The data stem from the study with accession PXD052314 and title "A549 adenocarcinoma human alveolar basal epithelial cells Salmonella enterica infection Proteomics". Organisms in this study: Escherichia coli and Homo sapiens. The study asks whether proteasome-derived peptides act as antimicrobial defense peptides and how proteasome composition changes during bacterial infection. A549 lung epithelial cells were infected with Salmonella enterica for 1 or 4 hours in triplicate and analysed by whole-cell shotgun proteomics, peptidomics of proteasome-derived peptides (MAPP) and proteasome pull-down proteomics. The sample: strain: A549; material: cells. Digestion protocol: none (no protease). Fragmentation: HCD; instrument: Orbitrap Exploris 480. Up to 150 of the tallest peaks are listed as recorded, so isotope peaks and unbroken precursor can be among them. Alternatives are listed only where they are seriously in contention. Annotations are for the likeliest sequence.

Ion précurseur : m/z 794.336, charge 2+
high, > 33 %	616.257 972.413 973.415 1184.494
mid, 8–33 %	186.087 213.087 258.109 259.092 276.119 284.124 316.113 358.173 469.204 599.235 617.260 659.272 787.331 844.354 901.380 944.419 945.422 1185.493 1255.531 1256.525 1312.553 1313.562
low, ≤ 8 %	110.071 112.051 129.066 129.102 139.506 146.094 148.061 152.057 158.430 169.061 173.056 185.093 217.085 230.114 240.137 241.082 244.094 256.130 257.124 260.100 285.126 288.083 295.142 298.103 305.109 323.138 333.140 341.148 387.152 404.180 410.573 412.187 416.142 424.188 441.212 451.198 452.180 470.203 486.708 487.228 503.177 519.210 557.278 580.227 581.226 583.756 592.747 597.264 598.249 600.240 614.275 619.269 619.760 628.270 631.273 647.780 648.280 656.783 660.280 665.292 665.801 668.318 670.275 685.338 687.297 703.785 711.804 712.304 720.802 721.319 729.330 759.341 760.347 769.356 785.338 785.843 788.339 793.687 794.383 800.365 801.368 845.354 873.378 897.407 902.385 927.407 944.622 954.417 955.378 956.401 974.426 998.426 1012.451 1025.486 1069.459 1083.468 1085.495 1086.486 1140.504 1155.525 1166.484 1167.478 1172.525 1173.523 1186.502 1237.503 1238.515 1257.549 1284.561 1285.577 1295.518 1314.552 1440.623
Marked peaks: 148.061 -> y1+ | 276.119 -> y2+ | 333.140 -> y3+ | 404.180 -> y4+ | 519.210 -> y5+ | 616.257 -> y6+ | 687.297 -> y7+ | 1085.495 -> y11+ | 1172.525 -> y12+ | 173.056 -> b2+ | 288.083 -> b3+ | 416.142 -> b4+ | 503.177 -> b5+ | 659.272 -> b6+ | 787.331 -> b7+ | 844.354 -> b8+ | 901.380 -> b9+ | 451.198 -> b9++ | 972.413 -> b10+ | 486.708 -> b10++ | 1069.459 -> b11+ | 1184.494 -> b12+ | 592.747 -> b12++ | 1255.531 -> b13+ | 628.270 -> b13++ | 1312.553 -> b14+ | 656.783 -> b14++ | 1440.623 -> b15+ | 720.802 -> b15++ | 258.109 -> y2-H2O+ | 259.092 -> y2-NH3+ | 316.113 -> y3-NH3+ | 387.152 -> y4-NH3+ | 598.249 -> y6-H2O+ | 599.235 -> y6-NH3+ | 670.275 -> y7-NH3+ | 1155.525 -> y12-NH3+ | 954.417 -> b10-H2O+ | 955.378 -> b10-NH3+ | 1166.484 -> b12-H2O+ | 1167.478 -> b12-NH3+ | 583.756 -> b12-H2O++ | 1237.503 -> b13-H2O+ | 1238.515 -> b13-NH3+ | 619.269 -> b13-H2O++ | 619.760 -> b13-NH3++ | 1295.518 -> b14-NH3+ | 647.780 -> b14-H2O++ | 711.804 -> b15-H2O++ | 759.341 -> a7+ | 873.378 -> a9+ | 944.419 -> a10+ | 1284.561 -> a14+ | 785.338 -> precursor-H2O++ | 129.066 -> internal GA | 185.093 -> internal PD-CO | 186.087 -> internal QG | 213.087 -> internal PD | 244.094 -> internal DQ | 257.124 -> internal AGQ | 284.124 -> internal APD | 341.148 -> internal GAPD | 469.204 -> internal PDAGQ | 487.228 -> internal DQSR | 285.126 -> internal APD 13C | 600.240 -> y6-NH3+ 13C | 617.260 -> y6+ 13C | 648.280 -> b14-H2O++ 13C | 660.280 -> b6+ 13C | 712.304 -> b15-H2O++ 13C | 760.347 -> a7+ 13C | 785.843 -> precursor-H2O++ 13C | 788.339 -> b7+ 13C | 845.354 -> b8+ 13C | 902.385 -> b9+ 13C | 945.422 -> a10+ 13C | 973.415 -> b10+ 13C | 974.426 -> b10+ 13C2 | 1173.523 -> y12+ 13C | 1185.493 -> b12+ 13C | 1186.502 -> b12+ 13C2 | 1256.525 -> b13+ 13C | 1313.562 -> b14+ 13C
Suggested sequence: GDDQSRQGGAPDAGQE, confident
Formula: C60H94N22O29 | Calculated monoisotopic mass: 1586.6557 Da | Explained intensity: 85% | Bond coverage: 14 of 15 | Protein: T-complex protein 1 subunit gamma (CCT3, P49368) | Organism: Homo sapiens | Measured neutral mass: 1586.657 Da